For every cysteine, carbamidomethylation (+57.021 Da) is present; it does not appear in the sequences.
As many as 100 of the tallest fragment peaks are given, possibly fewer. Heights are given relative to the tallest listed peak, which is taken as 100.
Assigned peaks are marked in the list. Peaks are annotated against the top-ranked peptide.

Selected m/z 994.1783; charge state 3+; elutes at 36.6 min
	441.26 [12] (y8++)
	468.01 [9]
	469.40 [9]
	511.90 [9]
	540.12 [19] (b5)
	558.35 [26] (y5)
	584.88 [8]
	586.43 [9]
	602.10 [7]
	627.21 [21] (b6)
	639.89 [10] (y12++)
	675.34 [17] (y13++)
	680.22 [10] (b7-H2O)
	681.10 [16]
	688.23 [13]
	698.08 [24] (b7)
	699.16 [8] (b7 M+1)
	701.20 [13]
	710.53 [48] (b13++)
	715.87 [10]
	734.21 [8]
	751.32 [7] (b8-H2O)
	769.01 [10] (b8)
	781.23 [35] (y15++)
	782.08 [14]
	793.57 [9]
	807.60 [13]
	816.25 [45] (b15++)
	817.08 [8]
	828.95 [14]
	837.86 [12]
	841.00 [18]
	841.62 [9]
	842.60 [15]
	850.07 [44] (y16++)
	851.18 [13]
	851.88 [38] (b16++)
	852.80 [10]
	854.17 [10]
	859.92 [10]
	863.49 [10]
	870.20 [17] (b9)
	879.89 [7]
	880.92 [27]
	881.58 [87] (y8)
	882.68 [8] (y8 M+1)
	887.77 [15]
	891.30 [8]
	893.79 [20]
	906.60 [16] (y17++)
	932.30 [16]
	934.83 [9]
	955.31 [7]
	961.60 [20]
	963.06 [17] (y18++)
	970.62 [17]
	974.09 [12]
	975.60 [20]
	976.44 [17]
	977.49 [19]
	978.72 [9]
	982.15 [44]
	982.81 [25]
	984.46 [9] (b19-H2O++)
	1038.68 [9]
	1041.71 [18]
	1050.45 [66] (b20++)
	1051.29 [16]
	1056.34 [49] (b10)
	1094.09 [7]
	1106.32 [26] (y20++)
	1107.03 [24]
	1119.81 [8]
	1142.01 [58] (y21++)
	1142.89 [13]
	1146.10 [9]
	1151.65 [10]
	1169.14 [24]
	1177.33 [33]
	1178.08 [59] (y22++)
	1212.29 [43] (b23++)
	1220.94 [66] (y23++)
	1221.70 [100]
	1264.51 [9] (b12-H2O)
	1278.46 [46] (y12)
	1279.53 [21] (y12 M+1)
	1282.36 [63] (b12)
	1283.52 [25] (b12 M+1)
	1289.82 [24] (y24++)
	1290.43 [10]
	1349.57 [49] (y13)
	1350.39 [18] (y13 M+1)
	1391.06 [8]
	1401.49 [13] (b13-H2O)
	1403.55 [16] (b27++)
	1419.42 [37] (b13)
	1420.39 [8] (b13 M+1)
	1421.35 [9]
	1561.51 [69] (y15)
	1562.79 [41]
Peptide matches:
1. VSDTHSAATWLLHPDAPSVNPPEGIVNR: 0.99
Explained intensity: 59% | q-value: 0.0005 | Source protein: Oligopeptide transport system ATP-binding protein (C8U37_10837, A0A2T5IKZ8) | Position in protein: 307-334 | Organism: Trichococcus patagoniensis | Observed mass: 2979.513 Da

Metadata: Sample source (organism): Trichococcus patagoniensis. Recorded for this sample: strain: DSM 18806T; material: cells; treatment: growth at 30 °C; extract: French press lysate, in-gel tryptic digest; fraction: gel slice b. Digestion protease: trypsin. Mass spectrometer: LTQ Orbitrap. Fragmentation method: CID. Fragment masses are of low resolution, good to about 0.5 m/z.